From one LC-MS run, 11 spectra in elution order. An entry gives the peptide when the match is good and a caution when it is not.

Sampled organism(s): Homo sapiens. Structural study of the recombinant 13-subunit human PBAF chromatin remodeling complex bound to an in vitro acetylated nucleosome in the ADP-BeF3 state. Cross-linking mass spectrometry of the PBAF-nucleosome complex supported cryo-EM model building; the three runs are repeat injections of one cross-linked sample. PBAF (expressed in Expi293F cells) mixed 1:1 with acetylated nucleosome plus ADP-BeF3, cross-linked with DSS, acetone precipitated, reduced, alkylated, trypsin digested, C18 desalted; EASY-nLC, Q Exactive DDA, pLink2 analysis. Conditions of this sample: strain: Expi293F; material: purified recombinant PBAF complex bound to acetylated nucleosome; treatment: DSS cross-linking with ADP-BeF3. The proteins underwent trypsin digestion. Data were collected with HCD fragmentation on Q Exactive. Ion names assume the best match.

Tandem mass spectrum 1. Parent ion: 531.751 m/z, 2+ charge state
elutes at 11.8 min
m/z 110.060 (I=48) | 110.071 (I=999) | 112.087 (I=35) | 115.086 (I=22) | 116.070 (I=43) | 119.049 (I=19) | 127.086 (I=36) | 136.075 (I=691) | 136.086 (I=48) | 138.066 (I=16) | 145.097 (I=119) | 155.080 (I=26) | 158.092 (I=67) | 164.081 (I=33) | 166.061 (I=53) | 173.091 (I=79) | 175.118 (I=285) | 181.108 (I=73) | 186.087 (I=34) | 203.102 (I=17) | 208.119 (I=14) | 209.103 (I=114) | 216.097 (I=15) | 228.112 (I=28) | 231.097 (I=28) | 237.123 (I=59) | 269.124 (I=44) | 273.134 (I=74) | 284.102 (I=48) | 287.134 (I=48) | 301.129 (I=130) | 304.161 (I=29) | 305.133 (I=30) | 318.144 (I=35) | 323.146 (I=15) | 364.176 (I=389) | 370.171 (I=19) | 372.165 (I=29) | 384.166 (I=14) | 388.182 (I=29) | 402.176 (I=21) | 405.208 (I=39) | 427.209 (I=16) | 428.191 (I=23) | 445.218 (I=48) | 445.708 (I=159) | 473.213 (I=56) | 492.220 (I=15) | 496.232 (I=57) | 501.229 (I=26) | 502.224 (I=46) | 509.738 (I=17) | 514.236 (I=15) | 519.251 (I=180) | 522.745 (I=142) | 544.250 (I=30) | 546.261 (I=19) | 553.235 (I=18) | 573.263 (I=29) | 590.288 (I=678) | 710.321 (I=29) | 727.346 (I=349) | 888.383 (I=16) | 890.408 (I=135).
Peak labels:
m/z 175.118: y1
m/z 304.161: y2
m/z 405.208: y3
m/z 519.251: y4
m/z 590.288: y5
m/z 727.346: y6
m/z 364.176: y6^2
m/z 890.408: y7
m/z 445.708: y7^2
m/z 496.232: y8^2
m/z 173.091: b2
m/z 473.213: b4
m/z 544.250: b5
m/z 888.383: b8
m/z 158.092: y1-17
m/z 287.134: y2-17
m/z 388.182: y3-17
m/z 502.224: y4-17
m/z 573.263: y5-17
m/z 710.321: y6-17
m/z 155.080: b2-18
m/z 318.144: b3-18
m/z 145.097: a2
m/z 445.218: a4
m/z 522.745: p-18^2
m/z 181.108: int(HA-28)
m/z 186.087: int(AN)
m/z 203.102: int(TE-28)
m/z 209.103: int(HA)
m/z 216.097: int(NT)
m/z 231.097: int(TE)
m/z 273.134: int(YH-28)
m/z 301.129: int(YH)
m/z 323.146: int(HAN)
m/z 372.165: int(YHA)
m/z 384.166: int(TYH-18)
m/z 402.176: int(TYH)
m/z 110.071: H immonium
m/z 112.087: R-17 immonium
m/z 136.075: Y immonium
Candidates:
* ATYHANTER | very strong, 99%
Molecular formula: C44H67N15O16; Backbone bonds with an ion: 8 of 8; Species: Homo sapiens; Order taken from the database: none

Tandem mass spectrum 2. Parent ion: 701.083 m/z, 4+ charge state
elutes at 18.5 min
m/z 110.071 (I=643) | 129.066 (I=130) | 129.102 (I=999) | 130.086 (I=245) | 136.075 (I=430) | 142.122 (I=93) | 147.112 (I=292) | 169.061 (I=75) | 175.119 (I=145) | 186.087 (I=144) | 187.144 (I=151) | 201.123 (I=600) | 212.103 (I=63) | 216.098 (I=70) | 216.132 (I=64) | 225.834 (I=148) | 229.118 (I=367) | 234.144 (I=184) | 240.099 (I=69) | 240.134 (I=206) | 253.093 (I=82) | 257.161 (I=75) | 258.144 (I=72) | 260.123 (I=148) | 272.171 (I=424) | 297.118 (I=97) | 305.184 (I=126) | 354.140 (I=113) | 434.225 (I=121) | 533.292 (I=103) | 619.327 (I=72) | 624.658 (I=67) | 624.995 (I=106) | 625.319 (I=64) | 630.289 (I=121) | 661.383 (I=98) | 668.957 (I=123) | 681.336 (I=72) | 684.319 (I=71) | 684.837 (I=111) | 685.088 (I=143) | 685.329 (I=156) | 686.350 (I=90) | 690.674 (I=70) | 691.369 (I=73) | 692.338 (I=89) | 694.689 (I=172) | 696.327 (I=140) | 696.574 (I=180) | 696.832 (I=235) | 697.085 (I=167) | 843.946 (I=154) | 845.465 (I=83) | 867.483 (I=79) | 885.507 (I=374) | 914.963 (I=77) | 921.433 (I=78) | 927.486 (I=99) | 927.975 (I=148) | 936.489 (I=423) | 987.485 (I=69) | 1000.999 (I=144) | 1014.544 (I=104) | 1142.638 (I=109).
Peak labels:
m/z 147.112: y1
m/z 234.144: y2
m/z 305.184: y3
m/z 434.225: y4
m/z 533.292: y5
m/z 661.383: y6
m/z 630.289: b5
m/z 129.102: y1-18
m/z 130.086: y1-17
m/z 216.132: y2-18
m/z 258.144: y5-18^2
m/z 686.350: y12-17^2
m/z 187.144: a2
m/z 684.837: p-64^4
m/z 696.327: p-18^4
m/z 696.574: p-17^4
m/z 354.140: int(TDH)
m/z 110.071: H immonium
m/z 136.075: Y immonium
m/z 685.088: p-64^4 13C
Candidates:
* ITDHYKEYSQM[Oxidation]QQQNTQKVEASK isolated at M+1 | strong, 85%
* none of these | very weak, 15%
Molecular formula: C118H186N34O43S; Backbone bonds with an ion: 7 of 22; Species: Homo sapiens; Order taken from the database: I1-Y5, K6-Q17

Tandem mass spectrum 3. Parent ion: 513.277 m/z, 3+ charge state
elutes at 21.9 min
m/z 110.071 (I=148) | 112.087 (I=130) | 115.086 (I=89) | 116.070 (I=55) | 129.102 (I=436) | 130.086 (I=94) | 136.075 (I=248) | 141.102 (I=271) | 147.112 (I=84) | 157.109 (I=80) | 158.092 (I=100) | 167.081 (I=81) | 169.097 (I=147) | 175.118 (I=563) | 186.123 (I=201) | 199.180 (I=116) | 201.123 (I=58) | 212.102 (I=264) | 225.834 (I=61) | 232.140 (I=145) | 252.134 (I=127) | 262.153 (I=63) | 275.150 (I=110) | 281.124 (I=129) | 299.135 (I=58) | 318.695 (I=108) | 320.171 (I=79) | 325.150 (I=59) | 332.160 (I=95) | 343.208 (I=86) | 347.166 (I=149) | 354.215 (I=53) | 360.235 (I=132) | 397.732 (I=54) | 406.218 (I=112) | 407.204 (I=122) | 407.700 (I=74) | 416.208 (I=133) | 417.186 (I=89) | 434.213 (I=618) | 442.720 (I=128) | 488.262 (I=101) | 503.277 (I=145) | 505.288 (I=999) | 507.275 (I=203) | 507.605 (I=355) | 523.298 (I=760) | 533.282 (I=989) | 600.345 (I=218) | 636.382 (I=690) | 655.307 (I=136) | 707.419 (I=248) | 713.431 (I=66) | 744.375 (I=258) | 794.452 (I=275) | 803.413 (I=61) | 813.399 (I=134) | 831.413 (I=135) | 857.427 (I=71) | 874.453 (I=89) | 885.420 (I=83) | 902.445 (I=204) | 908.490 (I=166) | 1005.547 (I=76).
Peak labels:
m/z 175.118: y1
m/z 360.235: y2
m/z 523.298: y3
m/z 262.153: y3^2
m/z 636.382: y4
m/z 318.695: y4^2
m/z 707.419: y5
m/z 354.215: y5^2
m/z 794.452: y6
m/z 397.732: y6^2
m/z 908.490: y7
m/z 1005.547: y8
m/z 503.277: y8^2
m/z 320.171: b2
m/z 434.213: b3
m/z 533.282: b4
m/z 744.375: b6
m/z 831.413: b7
m/z 416.208: b7^2
m/z 902.445: b8
m/z 157.109: y1-18
m/z 158.092: y1-17
m/z 343.208: y2-17
m/z 505.288: y3-18
m/z 417.186: b3-17
m/z 813.399: b7-18
m/z 407.204: b7-18^2
m/z 885.420: b8-17
m/z 442.720: b8-18^2
m/z 406.218: a3
m/z 803.413: a7
m/z 874.453: a8
m/z 507.275: p-18^3
m/z 507.605: p-17^3
m/z 212.102: int(PN)
m/z 281.124: int(PNS-18)
m/z 299.135: int(PNS)
m/z 112.087: R-17 immonium
m/z 136.075: Y immonium
Candidates:
* RYNVPNSAIYK[Carbamidomethyl]R | moderate, 75%
* none of these | very weak, 25%

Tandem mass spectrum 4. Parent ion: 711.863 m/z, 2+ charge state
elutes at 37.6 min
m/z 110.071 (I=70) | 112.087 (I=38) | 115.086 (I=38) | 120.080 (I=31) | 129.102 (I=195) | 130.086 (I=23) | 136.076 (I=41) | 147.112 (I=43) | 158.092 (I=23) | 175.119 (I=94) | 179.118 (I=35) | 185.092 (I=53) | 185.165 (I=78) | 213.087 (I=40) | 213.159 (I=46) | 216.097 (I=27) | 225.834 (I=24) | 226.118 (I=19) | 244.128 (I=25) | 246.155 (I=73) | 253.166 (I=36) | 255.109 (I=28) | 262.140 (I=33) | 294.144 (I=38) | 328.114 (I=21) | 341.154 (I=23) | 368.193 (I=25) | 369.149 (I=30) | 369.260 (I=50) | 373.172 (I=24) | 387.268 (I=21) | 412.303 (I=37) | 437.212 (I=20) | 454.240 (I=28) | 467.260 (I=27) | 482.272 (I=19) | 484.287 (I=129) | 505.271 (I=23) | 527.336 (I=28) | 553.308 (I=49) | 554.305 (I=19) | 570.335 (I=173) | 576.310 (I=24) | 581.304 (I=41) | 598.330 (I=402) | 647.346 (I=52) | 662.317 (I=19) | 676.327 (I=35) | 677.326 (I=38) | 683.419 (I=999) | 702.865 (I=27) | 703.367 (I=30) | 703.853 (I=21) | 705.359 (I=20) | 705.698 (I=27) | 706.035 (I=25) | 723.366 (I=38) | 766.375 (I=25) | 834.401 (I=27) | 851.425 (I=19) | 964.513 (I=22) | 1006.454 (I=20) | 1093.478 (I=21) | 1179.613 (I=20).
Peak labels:
m/z 147.112: y1
m/z 262.140: y2
m/z 723.366: y6
m/z 851.425: y7
m/z 964.513: y8
m/z 1179.613: y10
m/z 244.128: b3
m/z 581.304: b11^2
m/z 129.102: y1-18
m/z 130.086: y1-17
m/z 373.172: y3-18
m/z 705.359: y6-18
m/z 834.401: y7-17
m/z 226.118: b3-18
m/z 702.865: p-18^2
m/z 120.080: F immonium
m/z 703.367: p-18^2 13C
Candidates:
* SGVNTLQGFKEDK | strong, 90%
Molecular formula: C61H99N17O22; Backbone bonds with an ion: 6 of 12; Species: Homo sapiens; Order taken from the database: S1-V3, N4-T5, G8-E11

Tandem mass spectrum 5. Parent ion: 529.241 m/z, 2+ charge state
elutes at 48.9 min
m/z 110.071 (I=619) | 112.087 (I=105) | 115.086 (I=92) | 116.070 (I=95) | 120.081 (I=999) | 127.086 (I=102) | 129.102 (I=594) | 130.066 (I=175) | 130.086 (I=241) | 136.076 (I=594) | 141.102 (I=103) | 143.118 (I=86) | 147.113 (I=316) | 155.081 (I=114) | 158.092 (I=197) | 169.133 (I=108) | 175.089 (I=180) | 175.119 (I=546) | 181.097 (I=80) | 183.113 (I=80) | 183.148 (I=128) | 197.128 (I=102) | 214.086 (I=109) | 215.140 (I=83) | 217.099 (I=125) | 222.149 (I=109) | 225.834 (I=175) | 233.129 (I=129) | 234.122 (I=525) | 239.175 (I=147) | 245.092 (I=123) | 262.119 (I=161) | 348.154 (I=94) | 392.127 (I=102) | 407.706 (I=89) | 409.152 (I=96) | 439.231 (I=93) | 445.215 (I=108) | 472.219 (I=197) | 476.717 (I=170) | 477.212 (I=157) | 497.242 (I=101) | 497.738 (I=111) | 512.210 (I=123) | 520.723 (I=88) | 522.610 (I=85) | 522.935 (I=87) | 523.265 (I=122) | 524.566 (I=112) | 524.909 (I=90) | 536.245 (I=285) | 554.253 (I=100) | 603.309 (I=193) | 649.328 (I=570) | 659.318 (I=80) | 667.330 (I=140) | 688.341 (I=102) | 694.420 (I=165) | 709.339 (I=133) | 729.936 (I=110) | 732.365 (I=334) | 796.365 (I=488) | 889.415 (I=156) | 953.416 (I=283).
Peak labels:
m/z 175.119: y1
m/z 439.231: y3
m/z 536.245: y4
m/z 649.328: y5
m/z 796.365: y6
m/z 472.219: y7^2
m/z 262.119: b2
m/z 409.152: b3
m/z 158.092: y1-17
m/z 732.365: y6-64
m/z 245.092: b2-17
m/z 392.127: b3-17
m/z 234.122: a2
m/z 497.242: p-64^2
m/z 520.723: p-17^2
m/z 112.087: R-17 immonium
m/z 120.081: F immonium
m/z 136.076: Y immonium
Candidates:
* NFM[Oxidation]ID[Dehydrated]TYR | strong, 85%
* NFM[Oxidation]IDT[Dehydrated]YR | very weak, 5%
Same sequence; the site is what is uncertain.
Molecular formula: C47H68N12O14S; Backbone bonds with an ion: 6 of 7; Order taken from the database: T6-Y7

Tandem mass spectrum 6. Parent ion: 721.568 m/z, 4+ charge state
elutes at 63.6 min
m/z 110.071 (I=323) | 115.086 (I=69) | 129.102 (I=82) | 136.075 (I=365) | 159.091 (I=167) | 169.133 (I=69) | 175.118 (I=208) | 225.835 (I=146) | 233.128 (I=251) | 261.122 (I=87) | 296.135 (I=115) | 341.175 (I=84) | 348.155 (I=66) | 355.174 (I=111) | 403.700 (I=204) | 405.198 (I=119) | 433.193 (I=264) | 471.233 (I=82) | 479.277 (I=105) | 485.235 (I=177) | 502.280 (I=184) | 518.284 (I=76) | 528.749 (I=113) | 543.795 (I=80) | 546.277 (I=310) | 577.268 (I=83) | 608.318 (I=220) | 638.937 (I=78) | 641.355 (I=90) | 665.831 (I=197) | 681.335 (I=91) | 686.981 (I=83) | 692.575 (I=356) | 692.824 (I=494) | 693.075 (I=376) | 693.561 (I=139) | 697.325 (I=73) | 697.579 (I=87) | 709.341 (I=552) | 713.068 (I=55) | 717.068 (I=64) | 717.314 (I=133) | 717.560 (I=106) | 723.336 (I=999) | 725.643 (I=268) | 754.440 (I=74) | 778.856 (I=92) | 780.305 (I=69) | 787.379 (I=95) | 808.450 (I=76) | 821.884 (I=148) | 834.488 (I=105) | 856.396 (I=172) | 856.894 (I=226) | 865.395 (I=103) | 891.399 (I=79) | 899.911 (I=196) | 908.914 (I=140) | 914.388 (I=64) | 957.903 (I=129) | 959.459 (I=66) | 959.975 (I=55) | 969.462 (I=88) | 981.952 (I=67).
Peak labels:
m/z 175.118: y1
m/z 502.280: y4
m/z 479.277: y7^2
m/z 543.795: y8^2
m/z 608.318: y9^2
m/z 665.831: y10^2
m/z 787.379: y12^2
m/z 914.388: y14^2
m/z 957.903: y15^2
m/z 638.937: y15^3
m/z 725.643: y17^3
m/z 296.135: b3
m/z 433.193: b4
m/z 546.277: b5
m/z 709.341: b6
m/z 355.174: b6^2
m/z 403.700: b7^2
m/z 969.462: b8
m/z 485.235: b8^2
m/z 528.749: b9^2
m/z 641.355: y5-17
m/z 754.440: y6-17
m/z 778.856: y12-17^2
m/z 821.884: y13-98^2
m/z 865.395: y14-98^2
m/z 908.914: y15-98^2
m/z 405.198: a4
m/z 518.284: a5
m/z 717.068: p-18^4
m/z 717.314: p-17^4
m/z 233.128: int(YP-28)
m/z 261.122: int(YP)
m/z 348.155: int(PYS)
m/z 110.071: H immonium
m/z 136.075: Y immonium
m/z 159.091: W immonium
m/z 717.560: p-17^4 13C
Candidates:
* ASHHIYPYSSS[Phospho]QDDEEWLRPVMR | strong, 90%
* ASHHIYPYSS[Phospho]SQDDEEWLRPVMR | very weak, 5%
Same sequence; the site is what is uncertain.
Molecular formula: C123H180N35O42PS; Backbone bonds with an ion: 14 of 22; Species: Homo sapiens; Order taken from the database: A1-H3, S10-S11, Q12-D13, W17-R19, P20-M22

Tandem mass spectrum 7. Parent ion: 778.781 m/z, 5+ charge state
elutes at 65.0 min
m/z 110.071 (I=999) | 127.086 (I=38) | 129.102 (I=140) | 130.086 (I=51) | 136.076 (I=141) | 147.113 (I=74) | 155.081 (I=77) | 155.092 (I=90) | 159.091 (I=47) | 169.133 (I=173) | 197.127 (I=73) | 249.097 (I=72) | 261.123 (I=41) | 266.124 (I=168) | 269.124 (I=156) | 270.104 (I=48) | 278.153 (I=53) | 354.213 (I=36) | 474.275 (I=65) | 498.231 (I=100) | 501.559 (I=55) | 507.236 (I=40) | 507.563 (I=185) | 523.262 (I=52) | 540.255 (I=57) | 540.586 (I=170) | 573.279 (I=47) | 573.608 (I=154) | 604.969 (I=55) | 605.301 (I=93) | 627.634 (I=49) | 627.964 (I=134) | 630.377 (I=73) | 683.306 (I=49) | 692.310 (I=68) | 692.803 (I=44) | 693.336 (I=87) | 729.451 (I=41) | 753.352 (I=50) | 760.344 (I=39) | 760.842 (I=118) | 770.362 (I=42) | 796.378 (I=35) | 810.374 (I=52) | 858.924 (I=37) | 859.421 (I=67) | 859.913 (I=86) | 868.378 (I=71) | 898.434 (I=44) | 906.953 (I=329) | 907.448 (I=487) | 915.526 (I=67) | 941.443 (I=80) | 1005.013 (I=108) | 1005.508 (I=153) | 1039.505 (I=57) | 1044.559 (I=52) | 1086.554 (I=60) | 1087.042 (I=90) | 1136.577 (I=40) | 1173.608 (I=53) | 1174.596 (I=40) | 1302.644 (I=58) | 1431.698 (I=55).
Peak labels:
m/z 147.113: y1
m/z 278.153: y2
m/z 474.275: y4
m/z 630.377: y5
m/z 729.451: y6
m/z 915.526: y7
m/z 1044.559: y8
m/z 1173.608: y9
m/z 1302.644: y10
m/z 1431.698: y11
m/z 906.953: y15^2
m/z 604.969: y15^3
m/z 1005.013: y17^2
m/z 1086.554: y18^2
m/z 266.124: b2
m/z 523.262: b5
m/z 753.352: b7
m/z 868.378: b8
m/z 692.310: b13^2
m/z 760.842: b14^2
m/z 507.563: b14^3
m/z 810.374: b15^2
m/z 540.586: b15^3
m/z 859.913: b16^2
m/z 573.608: b16^3
m/z 941.443: b17^2
m/z 627.964: b17^3
m/z 1039.505: b19^2
m/z 693.336: b19^3
m/z 129.102: y1-18
m/z 130.086: y1-17
m/z 261.123: y2-17
m/z 898.434: y15-17^2
m/z 249.097: b2-17
m/z 683.306: b13-18^2
m/z 127.086: int(PG-28)
m/z 155.081: int(PG)
m/z 169.133: int(PV-28)
m/z 197.127: int(PV)
m/z 269.124: int(PGN)
m/z 110.071: H immonium
m/z 136.076: Y immonium
m/z 159.091: W immonium
m/z 605.301: y15^3 13C
m/z 907.448: y15^2 13C
m/z 1005.508: y17^2 13C
Candidates:
* HQGTVTEDKN[Deamidated]NASHVVYPVPGNLEEEEWVRPVMK | weak, 50%
* HQGTVTEDKNN[Deamidated]ASHVVYPVPGNLEEEEWVRPVMK | weak, 45%
Same sequence; the site is what is uncertain.
Species: Homo sapiens

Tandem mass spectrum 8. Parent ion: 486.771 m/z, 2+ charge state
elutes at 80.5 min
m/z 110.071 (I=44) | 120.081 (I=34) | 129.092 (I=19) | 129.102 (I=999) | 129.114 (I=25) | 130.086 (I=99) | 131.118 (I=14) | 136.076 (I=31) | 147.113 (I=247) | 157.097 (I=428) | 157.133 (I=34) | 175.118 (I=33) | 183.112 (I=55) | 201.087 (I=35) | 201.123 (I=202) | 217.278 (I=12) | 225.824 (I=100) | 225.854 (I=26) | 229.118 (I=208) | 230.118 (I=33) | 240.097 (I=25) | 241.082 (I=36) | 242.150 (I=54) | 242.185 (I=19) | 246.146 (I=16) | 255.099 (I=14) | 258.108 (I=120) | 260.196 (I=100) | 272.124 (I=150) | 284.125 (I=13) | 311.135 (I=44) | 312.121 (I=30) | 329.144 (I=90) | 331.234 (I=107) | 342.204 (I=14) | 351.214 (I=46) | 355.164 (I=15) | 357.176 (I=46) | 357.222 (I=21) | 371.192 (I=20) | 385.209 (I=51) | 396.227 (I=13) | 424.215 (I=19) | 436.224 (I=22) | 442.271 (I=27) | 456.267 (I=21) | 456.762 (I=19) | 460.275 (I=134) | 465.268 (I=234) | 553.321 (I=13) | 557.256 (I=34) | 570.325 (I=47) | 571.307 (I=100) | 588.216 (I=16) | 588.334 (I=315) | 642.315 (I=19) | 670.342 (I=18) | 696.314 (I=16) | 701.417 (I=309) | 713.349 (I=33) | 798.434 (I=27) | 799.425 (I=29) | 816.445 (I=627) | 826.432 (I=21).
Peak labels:
m/z 147.113: y1
m/z 260.196: y2
m/z 331.234: y3
m/z 460.275: y4
m/z 588.334: y5
m/z 701.417: y6
m/z 351.214: y6^2
m/z 816.445: y7
m/z 157.097: b1
m/z 272.124: b2
m/z 385.209: b3
m/z 713.349: b6
m/z 826.432: b7
m/z 130.086: y1-17
m/z 242.185: y2-18
m/z 570.325: y5-18
m/z 571.307: y5-17
m/z 342.204: y6-18^2
m/z 798.434: y7-18
m/z 799.425: y7-17
m/z 696.314: b6-17
m/z 129.102: a1
m/z 201.087: int(EA)
m/z 201.123: int(DI-28)
m/z 229.118: int(DI)
m/z 240.097: int(QE-18)
m/z 242.150: int(IQ)
m/z 258.108: int(QE)
m/z 311.135: int(QEA-18)
m/z 329.144: int(QEA)
m/z 357.176: int(DIQ)
m/z 371.192: int(IQE)
Candidates:
* [Carbamyl]-LDIQEALK | moderate, 80%
* none of these | very weak, 20%

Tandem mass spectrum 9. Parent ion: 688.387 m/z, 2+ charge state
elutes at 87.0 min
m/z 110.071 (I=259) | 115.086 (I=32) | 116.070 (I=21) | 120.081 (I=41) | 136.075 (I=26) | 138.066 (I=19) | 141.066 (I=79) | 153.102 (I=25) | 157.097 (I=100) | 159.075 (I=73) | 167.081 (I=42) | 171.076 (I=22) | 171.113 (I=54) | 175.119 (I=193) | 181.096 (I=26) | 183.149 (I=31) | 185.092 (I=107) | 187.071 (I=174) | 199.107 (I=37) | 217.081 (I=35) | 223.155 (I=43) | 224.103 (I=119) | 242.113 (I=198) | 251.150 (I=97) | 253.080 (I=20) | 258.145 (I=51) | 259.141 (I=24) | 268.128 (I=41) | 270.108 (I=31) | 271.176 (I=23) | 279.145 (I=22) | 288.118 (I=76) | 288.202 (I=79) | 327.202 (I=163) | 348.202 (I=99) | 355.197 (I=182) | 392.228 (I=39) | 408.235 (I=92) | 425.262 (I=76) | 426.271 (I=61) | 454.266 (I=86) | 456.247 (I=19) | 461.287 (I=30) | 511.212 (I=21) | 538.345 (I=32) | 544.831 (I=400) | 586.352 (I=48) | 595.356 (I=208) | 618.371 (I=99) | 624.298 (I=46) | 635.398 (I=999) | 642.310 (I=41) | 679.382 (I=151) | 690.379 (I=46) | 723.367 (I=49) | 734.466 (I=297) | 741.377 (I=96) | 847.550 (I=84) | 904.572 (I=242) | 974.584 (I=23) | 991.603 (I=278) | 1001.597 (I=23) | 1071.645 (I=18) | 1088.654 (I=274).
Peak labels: nothing assigned
Candidates: no peptide assigned

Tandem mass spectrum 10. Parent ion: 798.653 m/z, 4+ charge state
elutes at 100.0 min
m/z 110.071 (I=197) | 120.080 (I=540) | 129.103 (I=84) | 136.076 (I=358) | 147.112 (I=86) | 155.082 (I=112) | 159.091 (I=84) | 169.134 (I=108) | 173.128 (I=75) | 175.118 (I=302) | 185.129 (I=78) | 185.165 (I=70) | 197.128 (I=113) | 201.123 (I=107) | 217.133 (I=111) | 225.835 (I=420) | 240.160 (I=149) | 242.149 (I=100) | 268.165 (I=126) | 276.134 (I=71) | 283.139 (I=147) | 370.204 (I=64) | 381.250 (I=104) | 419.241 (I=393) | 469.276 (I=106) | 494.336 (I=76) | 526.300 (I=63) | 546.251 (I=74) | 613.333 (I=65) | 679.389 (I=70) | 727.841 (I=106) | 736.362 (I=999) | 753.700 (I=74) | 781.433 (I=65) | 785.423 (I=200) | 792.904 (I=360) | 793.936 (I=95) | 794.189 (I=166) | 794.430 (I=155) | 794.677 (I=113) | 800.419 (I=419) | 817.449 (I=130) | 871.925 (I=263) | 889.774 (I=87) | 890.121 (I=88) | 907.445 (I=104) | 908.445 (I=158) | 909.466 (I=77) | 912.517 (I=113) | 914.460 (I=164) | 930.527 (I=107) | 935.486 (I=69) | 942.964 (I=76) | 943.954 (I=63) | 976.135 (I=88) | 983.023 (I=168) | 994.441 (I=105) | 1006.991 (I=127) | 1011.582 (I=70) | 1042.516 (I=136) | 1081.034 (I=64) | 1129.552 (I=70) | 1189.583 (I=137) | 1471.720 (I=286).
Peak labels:
m/z 175.118: y1
m/z 419.241: y3
m/z 994.441: y8
m/z 546.251: y9^2
m/z 871.925: y15^2
m/z 907.445: y16^2
m/z 942.964: y17^2
m/z 1006.991: y19^2
m/z 908.445: y27^3
m/z 242.149: b3
m/z 370.204: b4
m/z 469.276: b5
m/z 526.300: b6
m/z 935.486: b11
m/z 276.134: int(FGA)
m/z 120.080: F immonium
Candidates:
* AGLQVGPPAGSPFGAAAPLRPGMPPTMMDPFR | strong, 90%
Molecular formula: C143H223N39O38S3; Backbone bonds with an ion: 13 of 31; Species: Homo sapiens; Order taken from the database: A1-L3, P7-S11, P12-F13, G14-A15, P18-M23, P25-D29, P30-F31

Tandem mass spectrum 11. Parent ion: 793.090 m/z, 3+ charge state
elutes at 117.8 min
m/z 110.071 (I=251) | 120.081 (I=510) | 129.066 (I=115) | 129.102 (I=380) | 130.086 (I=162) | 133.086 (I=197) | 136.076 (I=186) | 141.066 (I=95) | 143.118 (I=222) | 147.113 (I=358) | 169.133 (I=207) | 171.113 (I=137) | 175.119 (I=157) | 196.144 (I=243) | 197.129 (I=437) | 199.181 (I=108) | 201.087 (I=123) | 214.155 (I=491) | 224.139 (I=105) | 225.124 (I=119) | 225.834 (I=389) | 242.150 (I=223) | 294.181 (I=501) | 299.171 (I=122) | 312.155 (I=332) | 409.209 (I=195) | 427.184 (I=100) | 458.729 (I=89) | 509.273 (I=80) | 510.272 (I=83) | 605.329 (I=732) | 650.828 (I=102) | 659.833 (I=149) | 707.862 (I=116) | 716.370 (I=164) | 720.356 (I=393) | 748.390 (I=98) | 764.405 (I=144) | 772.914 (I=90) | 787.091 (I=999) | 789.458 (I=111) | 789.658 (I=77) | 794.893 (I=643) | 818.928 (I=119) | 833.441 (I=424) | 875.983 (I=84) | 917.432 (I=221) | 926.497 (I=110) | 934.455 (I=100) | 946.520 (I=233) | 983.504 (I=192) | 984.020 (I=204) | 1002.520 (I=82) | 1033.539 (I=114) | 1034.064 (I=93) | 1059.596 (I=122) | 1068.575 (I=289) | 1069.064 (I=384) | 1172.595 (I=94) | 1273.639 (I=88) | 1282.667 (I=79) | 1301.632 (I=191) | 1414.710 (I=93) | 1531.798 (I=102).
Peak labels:
m/z 147.113: y1
m/z 294.181: y2
m/z 409.209: y3
m/z 605.329: y5
m/z 720.356: y6
m/z 833.441: y7
m/z 946.520: y8
m/z 1059.596: y9
m/z 818.928: y15^2
m/z 983.504: y18^2
m/z 1068.575: y20^2
m/z 242.150: b2
m/z 299.171: b3
m/z 129.102: y1-18
m/z 130.086: y1-17
m/z 224.139: b2-18
m/z 225.124: b2-17
m/z 509.273: b5-18
m/z 1301.632: b13-17
m/z 1414.710: b14-17
m/z 214.155: a2
m/z 787.091: p-18^3
m/z 143.118: int(LG-28)
m/z 169.133: int(PV-28)
m/z 171.113: int(LG)
m/z 197.129: int(PV)
m/z 312.155: int(DPV)
m/z 427.184: int(DPVD)
m/z 120.081: F immonium
Candidates:
* QLGLDTLGNIAAELLLDPVDFK with a sodium ion in place of a proton (+21.982 Da); the site is not settled | strong, 90%
Species: Homo sapiens